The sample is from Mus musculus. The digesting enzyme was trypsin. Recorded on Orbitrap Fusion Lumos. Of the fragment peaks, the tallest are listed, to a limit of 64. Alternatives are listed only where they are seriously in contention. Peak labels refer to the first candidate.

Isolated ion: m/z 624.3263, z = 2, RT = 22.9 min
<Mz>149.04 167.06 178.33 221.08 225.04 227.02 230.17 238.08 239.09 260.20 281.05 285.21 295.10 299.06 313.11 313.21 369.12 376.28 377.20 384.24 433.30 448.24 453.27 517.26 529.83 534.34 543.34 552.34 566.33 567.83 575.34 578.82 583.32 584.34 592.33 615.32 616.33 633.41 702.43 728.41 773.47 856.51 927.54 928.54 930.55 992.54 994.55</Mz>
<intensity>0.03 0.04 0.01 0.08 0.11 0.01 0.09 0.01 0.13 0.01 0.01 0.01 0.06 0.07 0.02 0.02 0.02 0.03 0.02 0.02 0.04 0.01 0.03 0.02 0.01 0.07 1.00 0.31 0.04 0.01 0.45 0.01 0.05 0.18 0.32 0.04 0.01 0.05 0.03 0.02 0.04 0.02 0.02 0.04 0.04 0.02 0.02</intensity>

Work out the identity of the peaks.
376.28 [y1 +K(+229.16)]; 433.30 [y2 +G]; 633.41 [y4 +VT]; 377.20 [b1 +(+229.16)-M(+15.99)]; 448.24 [b2 +A]; 702.43 [y5-H3PO4]; 773.47 [y6-H3PO4]; 384.24 [b2-CH4SO]; 517.26 [b3-H3PO4]; 616.33 [b4-H3PO4]; 575.34 [p-H3PO4²⁺]; 592.33 [p-CH4SO²⁺]; 615.32 [p-H2O²⁺]; 230.17 [cleaved tag]

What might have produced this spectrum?
(+229.16)-M(+15.99)AS(+79.97)VTGK(+229.16) (high)

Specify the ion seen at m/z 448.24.
m/z 448.24 is assigned as b2, that is, the first 2 residues (MA), charge 1+.

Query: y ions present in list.
y1, y2 and y4.

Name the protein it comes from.
Glycerol-3-phosphate dehydrogenase, mitochondrial (Gpd2, Q64521), residues 511 to 517.

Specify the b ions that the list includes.
b1 and b2.